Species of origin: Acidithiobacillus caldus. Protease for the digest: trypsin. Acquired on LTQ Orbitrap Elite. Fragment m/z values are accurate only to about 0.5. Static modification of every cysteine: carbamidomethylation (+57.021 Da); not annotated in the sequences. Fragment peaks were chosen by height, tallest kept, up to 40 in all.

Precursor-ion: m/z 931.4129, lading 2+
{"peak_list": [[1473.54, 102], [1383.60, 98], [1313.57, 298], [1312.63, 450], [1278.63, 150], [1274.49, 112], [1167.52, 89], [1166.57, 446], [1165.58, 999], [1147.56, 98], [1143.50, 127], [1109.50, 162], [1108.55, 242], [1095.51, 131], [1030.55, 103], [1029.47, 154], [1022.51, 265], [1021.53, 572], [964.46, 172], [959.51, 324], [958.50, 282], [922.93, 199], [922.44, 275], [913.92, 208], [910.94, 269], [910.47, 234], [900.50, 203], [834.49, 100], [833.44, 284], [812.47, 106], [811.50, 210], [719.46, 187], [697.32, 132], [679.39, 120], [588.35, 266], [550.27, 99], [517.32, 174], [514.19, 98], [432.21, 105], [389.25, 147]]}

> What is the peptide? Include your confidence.
1. FSDEAFGSGMNMAQLTR, very strong

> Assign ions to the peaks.
* 1165.58 = y11+
* 1021.53 = y9+
* 1312.63 = y12+
* 1166.57 = y11+ isotope
* 1313.57 = y12+ isotope
* 833.44 = y7+
* 922.44 = prec-H2O++
* 588.35 = y5+
* 1022.51 = y9+ isotope
* 1108.55 = y10+
* 719.46 = y6+
* 517.32 = y4+
* 964.46 = y8+
* 1109.50 = y10+ isotope
* 1029.47 = b10+
* 389.25 = y3+
* 697.32 = b6+
* 1143.50 = b11+
* 679.39 = b6-H2O+
* 1274.49 = b12+
* 1030.55 = b10+ isotope
* 1473.54 = b14+
* 834.49 = y7+ isotope
* 550.27 = b5+
* 1147.56 = y11-H2O+
* 1383.60 = y13+

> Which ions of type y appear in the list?
y3, y4, y5, y6, y7, y8, y9, y10, y11, y12 and y13.

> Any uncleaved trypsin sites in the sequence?
No missed cleavages.